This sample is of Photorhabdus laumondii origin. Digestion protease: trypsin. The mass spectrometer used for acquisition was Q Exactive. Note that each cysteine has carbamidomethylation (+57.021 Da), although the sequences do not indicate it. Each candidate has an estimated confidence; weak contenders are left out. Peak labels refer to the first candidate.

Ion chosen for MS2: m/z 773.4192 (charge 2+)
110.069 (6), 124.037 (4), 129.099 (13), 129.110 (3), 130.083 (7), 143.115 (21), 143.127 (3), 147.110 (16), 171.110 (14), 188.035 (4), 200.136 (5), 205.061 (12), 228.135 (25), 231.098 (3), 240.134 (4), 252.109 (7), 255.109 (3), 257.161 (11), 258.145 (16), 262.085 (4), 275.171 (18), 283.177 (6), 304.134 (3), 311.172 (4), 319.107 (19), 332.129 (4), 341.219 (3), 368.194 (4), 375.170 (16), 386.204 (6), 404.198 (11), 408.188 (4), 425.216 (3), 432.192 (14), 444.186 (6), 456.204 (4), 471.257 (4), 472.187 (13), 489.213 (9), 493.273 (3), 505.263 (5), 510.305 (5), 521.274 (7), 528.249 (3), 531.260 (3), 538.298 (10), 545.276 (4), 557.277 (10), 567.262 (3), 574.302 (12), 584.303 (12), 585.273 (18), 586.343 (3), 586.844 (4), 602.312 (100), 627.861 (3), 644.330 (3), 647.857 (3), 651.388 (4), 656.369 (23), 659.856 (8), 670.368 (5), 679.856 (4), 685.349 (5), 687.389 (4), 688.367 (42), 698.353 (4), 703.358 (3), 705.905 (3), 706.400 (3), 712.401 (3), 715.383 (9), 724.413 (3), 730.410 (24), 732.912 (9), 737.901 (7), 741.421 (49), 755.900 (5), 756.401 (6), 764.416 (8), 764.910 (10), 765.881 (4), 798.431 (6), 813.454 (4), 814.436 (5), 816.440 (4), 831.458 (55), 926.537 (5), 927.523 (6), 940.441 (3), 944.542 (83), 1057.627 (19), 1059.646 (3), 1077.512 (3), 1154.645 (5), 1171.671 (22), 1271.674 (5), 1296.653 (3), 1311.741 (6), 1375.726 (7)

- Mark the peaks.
  y(1)-H2O at 129.099 | int(GM(+15.99)) at 205.061 | b(3) at 228.135 | int(TE) at 231.098 | y(2)-H2O at 257.161 | y(2)-NH3 at 258.145 | int(M(+15.99)N) at 262.085 | y(2) at 275.171 | int(VGM(+15.99)) at 304.134 | b(4)-CH4SO at 311.172 | int(GM(+15.99)N) at 319.107 | int(NII) at 341.219 | b(4) at 375.170 | y(3)-H2O at 386.204 | b(5)-CH4SO at 425.216 | int(GM(+15.99)NI) at 432.192 | int(PTEQ) at 456.204 | b(5)-NH3 at 472.187 | b(5) at 489.213 | y(4) at 505.263 | b(6)-CH4SO at 538.298 | b(6)-NH3 at 585.273 | y(10)++ at 586.343 | y(10)++ isotope at 586.844 | y(11)-CH4SO++ at 627.861 | b(7)-CH4SO at 651.388 | y(12)-CH4SO++ at 656.369 | y(11)++ at 659.856 | y(12)-NH3++ at 679.856 | a(7) at 687.389 | y(12)++ at 688.367 | b(7)-NH3 at 698.353 | y(13)-CH4SO++ at 705.905 | y(13)-CH4SO++ isotope at 706.400 | y(6)-H2O at 712.401 | b(7) at 715.383 | y(6) at 730.410 | y(13)++ at 737.901 | p-CH4SO++ at 741.421 | p-H2O++ at 764.416 | p-NH3++ at 764.910 | y(7)-H2O at 813.454 | y(7)-NH3 at 814.436 | y(7) at 831.458 | y(9) at 1057.627 | y(10)-NH3 at 1154.645 | y(10) at 1171.671 | b(12) at 1271.674 | y(12)-CH4SO at 1311.741 | y(12) at 1375.726

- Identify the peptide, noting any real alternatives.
  AVGM(+15.99)NIITKPTEQK (prob. 99%)

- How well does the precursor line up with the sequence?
  A theoretical m/z of 773.4189 puts the error at +0.4 ppm.